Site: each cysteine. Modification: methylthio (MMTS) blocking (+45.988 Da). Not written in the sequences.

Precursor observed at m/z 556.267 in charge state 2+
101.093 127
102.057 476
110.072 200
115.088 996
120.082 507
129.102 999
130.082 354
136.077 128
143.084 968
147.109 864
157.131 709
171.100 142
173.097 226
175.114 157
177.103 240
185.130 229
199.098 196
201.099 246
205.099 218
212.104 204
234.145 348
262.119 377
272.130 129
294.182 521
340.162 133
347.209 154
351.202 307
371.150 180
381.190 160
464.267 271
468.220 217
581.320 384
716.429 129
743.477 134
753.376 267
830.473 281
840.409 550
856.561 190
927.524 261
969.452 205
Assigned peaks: 294.182 (y2+); 753.376 (y7+); 840.409 (y8+); 969.452 (y9+); 143.084 (b2+); 129.102 (y1-H2O+); 115.088 (a2+); 102.057 (immonium E); 120.082 (immonium F)
What it could be:
#1 AAESGDSSLFK (0.99)
Modifications: none | Chemical formula: C47H74N12O19 | Monoisotopic mass: 1110.5193 Da | Matched intensity: 41% | Backbone bonds with an ion: 4 of 10 | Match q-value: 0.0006 | Precursor neutral mass: 1110.519 Da | Stretches of unproven order: G5-L9, F10-K11

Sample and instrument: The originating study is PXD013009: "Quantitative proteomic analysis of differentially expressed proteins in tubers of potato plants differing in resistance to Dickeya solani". The sample is from Solanum tuberosum. The study compares tuber proteomes of potato cultivars and diploid Solanum hybrid clones that are highly resistant or susceptible to the soft-rot bacterium Dickeya solani. Tubers were wounded and inoculated with bacteria, mock-inoculated with water, or left intact, and sampled 8 hours later for label-free proteomics. Conditions of this sample: material: tuber tissue. Enzymatic digestion was performed using trypsin. Recorded on Q Exactive.